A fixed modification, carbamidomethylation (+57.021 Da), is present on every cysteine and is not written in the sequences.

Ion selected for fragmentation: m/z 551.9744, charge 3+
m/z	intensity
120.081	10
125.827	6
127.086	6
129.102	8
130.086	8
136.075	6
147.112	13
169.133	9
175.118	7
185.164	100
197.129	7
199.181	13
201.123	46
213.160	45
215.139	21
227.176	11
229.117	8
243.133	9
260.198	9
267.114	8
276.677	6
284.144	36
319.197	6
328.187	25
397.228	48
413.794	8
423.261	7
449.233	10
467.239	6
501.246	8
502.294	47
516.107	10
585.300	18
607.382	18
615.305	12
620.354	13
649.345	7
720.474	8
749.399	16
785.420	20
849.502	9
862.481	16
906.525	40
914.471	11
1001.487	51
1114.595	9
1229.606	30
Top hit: VLLVDISETVHETAK
Confidence in the match: very strong
Not ruled out: -
Bonds covered: 9 of 14; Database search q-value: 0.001; Precursor neutral mass: 1652.901 Da
Assignments: y1-H2O at 129.102 | y1-NH3 at 130.086 | y1 at 147.112 | a2 at 185.164 | internal LL-CO at 199.181 | y2-NH3 at 201.123 | b2 at 213.160 | internal LL at 227.176 | internal DI at 229.117 | y5-H2O++ at 284.144 | y3 at 319.197 | internal LVD at 328.187 | y9++ at 501.246 | y5 at 585.300 | y11++ at 615.305 | y7 at 785.420 | y8 at 914.471 | y9 at 1001.487 | y10 at 1114.595 | y11 at 1229.606

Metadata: The digestion used trypsin. Data were collected with HCD fragmentation on Q Exactive HF.